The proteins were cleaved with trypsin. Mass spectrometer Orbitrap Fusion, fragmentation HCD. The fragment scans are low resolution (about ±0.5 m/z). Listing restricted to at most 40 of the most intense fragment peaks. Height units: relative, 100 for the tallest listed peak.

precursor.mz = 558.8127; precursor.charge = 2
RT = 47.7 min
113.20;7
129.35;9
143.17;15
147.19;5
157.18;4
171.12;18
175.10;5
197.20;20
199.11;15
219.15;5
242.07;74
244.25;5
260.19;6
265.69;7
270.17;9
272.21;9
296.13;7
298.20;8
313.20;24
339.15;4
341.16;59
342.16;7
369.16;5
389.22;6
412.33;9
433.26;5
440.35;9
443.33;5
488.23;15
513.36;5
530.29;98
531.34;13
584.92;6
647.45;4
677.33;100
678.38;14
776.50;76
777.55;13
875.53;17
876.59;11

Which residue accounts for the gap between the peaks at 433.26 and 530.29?
Between the peaks lies a gap of 97.03, matching proline (P), for which the residue mass is 97.05.

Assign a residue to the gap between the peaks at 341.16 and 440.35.
Taking the difference yields 99.19, in agreement with valine (V), residue mass 99.07.

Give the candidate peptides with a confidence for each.
AAVVVFPGSNR, 99%

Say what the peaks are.
143.17  b2
157.18  y1-H2O
175.10  y1
242.07  b3
265.69  y5 2+
272.21  y2-NH3
313.20  a4
339.15  y6 2+
341.16  b4
412.33  a5
433.26  y4
440.35  b5
513.36  y5-NH3
530.29  y5
531.34  y5 isotope
677.33  y6
678.38  y6 isotope
776.50  y7
777.55  y7 isotope
875.53  y8
876.59  y8 isotope

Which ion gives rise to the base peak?
The annotation at m/z 677.33 is y6, which stands for the last 6 residues (FPGSNR), charge 1+.

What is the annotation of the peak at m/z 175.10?
Peak at m/z 175.10, assigned y1: the last residue (R), charge 1+.

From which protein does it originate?
Phosphoribosylformylglycinamidine synthase subunit PurQ (purQ, A0A1S1P3A1), residues 3 to 13.